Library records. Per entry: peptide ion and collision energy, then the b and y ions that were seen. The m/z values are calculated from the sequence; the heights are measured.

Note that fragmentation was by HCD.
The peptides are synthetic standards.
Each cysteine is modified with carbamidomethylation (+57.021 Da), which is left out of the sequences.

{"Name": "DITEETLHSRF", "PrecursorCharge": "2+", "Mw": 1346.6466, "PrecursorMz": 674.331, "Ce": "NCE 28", "mzs": [166.086, 229.118, 322.187, 330.166, 409.219, 445.230, 459.209, 509.751, 546.278, 560.275, 588.251, 591.791, 616.817, 659.362, 689.299, 760.410, 889.453, 939.442, 1018.495, 1119.543], "intensities": [0.032, 0.323, 0.065, 0.161, 0.290, 0.065, 0.065, 0.129, 0.419, 1.000, 0.065, 0.194, 0.097, 0.226, 0.065, 0.323, 0.290, 0.065, 0.226, 0.355], "ann": ["y1", "b2", "y2", "b3", "y3", "y7 2+", "b4", "y8 2+", "y4", "y9 2+", "b5", "b10 2+", "y10 2+", "y5", "b6", "y6", "y7", "b8", "y8", "y9"]}

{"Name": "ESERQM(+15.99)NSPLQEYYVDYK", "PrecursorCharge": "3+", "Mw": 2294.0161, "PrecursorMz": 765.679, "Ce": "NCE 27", "mzs": [147.113, 217.082, 310.176, 346.124, 389.163, 425.203, 425.703, 446.185, 489.701, 502.226, 524.271, 538.227, 554.253, 594.769, 630.284, 658.799, 659.322, 687.335, 702.838, 723.320, 777.320, 804.852, 850.398, 886.383, 891.362, 975.457, 978.395, 979.441, 1039.978, 1083.494, 1107.499, 1188.531, 1220.583, 1316.590, 1317.636, 1404.668, 1445.633], "intensities": [0.200, 0.060, 0.820, 0.020, 0.040, 0.500, 0.060, 0.140, 0.600, 0.120, 0.380, 0.220, 0.130, 0.200, 0.100, 0.140, 0.780, 0.570, 0.130, 0.240, 0.180, 0.040, 0.810, 0.100, 0.290, 0.050, 1.000, 0.990, 0.060, 0.050, 0.920, 0.370, 0.330, 0.050, 0.820, 0.050, 0.040], "ann": ["y1", "b2", "y2", "b3", "b6 2+", "y3", "y6 2+", "b7 2+", "b8 2+", "b4", "y4", "b9 2+", "y8 2+", "b10 2+", "b5", "b11 2+", "y10 2+", "y5", "y11 2+", "b12 2+", "b6", "b13 2+", "y6", "b14 2+", "b7", "y15 2+", "b8", "y7", "y16 2+", "y17 2+", "y8", "b10", "y9", "b11", "y10", "y11", "b12"]}

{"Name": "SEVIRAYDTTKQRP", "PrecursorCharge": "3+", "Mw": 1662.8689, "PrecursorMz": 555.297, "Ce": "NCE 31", "mzs": [116.071, 217.082, 264.666, 293.171, 315.190, 316.150, 365.714, 400.230, 528.325, 618.328, 629.373, 656.373, 674.870, 724.404, 730.421, 788.926, 819.436, 845.448, 934.463], "intensities": [0.180, 0.470, 0.070, 0.040, 0.180, 0.090, 0.450, 0.260, 0.220, 0.130, 0.150, 0.060, 0.450, 1.000, 0.130, 0.090, 0.070, 0.070, 0.380], "ann": ["y1", "b2", "y4 2+", "b5 2+", "y5 2+", "b3", "y6 2+", "y3", "y4", "y10 2+", "y5", "b6", "y11 2+", "y12 2+", "y6", "y13 2+", "b7", "y7", "b8"]}

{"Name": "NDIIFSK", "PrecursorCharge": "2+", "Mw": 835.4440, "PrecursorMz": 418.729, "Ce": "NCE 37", "mzs": [147.113, 230.077, 234.145, 343.161, 381.213, 494.297, 607.381, 722.408], "intensities": [0.440, 0.300, 1.000, 0.080, 0.800, 0.430, 0.060, 0.020], "ann": ["y1", "b2", "y2", "b3", "y3", "y4", "y5", "y6"]}

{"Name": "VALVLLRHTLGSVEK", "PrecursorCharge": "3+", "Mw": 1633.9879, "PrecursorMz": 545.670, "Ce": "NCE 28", "mzs": [147.113, 171.113, 276.155, 284.197, 383.265, 435.738, 502.324, 513.788, 519.277, 570.330, 626.872, 630.893, 632.361, 676.406, 732.948, 744.948, 768.467, 870.468], "intensities": [0.110, 0.300, 0.050, 0.180, 0.050, 0.020, 0.030, 0.050, 0.080, 0.200, 0.530, 0.030, 0.070, 0.670, 1.000, 0.060, 0.730, 0.030], "ann": ["y1", "b2", "y2", "b3", "b4", "y8 2+", "b9 2+", "y9 2+", "y5", "y10 2+", "y11 2+", "b12 2+", "y6", "y12 2+", "y13 2+", "b14 2+", "y14 2+", "y8"]}